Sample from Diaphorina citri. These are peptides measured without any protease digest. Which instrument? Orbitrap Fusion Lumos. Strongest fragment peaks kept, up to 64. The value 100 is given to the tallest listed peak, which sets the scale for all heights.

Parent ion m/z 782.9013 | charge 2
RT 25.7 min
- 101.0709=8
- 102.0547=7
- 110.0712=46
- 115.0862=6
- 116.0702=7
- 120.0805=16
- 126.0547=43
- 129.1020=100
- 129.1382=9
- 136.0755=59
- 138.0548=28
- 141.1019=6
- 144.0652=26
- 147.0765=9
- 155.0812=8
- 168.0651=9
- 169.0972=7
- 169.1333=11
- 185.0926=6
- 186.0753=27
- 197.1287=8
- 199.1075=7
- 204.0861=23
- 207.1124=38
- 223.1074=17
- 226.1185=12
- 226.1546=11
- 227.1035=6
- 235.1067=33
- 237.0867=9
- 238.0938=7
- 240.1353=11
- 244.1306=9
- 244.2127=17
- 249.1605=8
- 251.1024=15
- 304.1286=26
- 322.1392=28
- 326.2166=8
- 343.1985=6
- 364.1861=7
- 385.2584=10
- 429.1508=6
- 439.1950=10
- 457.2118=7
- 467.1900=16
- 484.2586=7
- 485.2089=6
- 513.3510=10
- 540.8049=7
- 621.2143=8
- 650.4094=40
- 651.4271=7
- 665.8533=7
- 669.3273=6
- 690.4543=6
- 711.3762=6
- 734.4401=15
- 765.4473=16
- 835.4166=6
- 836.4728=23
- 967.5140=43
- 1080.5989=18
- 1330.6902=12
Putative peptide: AYSYIMADHKRLP
ID confidence: 0.99
Mods: none
Chemical formula: C71H109N19O19S
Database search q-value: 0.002
From protein: Allatostatins (LOC103513243, A0A2U9PG55)
Location: 41-53
Organism: Diaphorina citri
Neutral mass: 1563.788 Da
Peak annotations:
| m/z | ion |
|---|---|
| 136.08 | imm. Y |
| 110.07 | imm. H |
| 967.51 | y8 |
| 650.41 | y5 |
| 207.11 | a2 |
| 235.11 | b2 |
| 322.14 | b3 |
| 304.13 | b3-H2O |
| 836.47 | y7 |
| 1080.60 | y9 |
| 223.11 | internal YS-CO |
| 467.19 | b4-H2O |
| 765.45 | y6 |
| 251.10 | internal YS |
| 1330.69 | y11 |
| 513.35 | y4 |
| 385.26 | y3 |
| 364.19 | internal SYI |
| 484.26 | y8^2 |
| 116.07 | y1 |
| 665.85 | y11^2 |
| 540.80 | y9^2 |
| 457.21 | a4 |
| 485.21 | b4 |